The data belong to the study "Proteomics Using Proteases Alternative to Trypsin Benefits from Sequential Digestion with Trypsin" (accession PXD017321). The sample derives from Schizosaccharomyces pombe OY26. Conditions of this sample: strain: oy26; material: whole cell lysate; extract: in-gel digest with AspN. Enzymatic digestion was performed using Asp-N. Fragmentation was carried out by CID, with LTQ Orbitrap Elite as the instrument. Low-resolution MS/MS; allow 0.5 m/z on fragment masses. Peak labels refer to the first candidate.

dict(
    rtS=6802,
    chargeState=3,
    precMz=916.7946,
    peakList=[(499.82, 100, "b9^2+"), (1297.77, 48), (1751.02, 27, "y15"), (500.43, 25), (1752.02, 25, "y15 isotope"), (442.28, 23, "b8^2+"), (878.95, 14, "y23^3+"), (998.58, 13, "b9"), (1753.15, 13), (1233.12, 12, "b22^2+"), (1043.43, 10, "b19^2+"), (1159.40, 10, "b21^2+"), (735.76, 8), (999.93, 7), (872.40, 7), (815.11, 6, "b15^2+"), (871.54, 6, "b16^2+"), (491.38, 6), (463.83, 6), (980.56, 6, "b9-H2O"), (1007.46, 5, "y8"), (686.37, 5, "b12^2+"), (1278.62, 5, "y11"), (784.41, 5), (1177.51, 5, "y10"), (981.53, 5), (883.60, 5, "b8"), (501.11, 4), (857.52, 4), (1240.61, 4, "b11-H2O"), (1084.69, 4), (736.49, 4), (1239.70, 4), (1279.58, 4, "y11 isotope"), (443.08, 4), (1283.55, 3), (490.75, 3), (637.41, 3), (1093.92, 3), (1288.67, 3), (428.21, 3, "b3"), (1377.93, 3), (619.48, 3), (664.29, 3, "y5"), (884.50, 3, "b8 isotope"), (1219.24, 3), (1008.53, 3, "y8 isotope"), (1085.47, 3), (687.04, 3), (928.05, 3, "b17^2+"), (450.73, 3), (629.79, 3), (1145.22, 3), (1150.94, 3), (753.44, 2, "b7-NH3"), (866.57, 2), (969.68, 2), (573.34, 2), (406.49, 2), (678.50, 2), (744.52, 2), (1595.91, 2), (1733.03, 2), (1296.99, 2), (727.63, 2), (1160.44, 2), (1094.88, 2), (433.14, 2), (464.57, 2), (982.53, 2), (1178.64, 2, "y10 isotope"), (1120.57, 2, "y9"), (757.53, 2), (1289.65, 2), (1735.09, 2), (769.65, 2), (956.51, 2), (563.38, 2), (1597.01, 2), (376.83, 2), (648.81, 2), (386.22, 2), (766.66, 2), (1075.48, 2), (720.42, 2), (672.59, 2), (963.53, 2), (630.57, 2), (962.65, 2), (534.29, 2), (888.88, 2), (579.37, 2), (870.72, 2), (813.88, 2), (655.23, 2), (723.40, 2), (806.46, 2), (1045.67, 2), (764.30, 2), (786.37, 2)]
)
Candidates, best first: {"DRRPASSIDPYLVTGIITETMFEH": 0.99}
Mass error: +1.1 ppm | Explained intensity: 52% | Backbone bonds with an ion: 13 of 23 | From protein: Glutamine synthetase (gln1, Q09179) | Species: Schizosaccharomyces pombe | Neutral mass: 2747.362 Da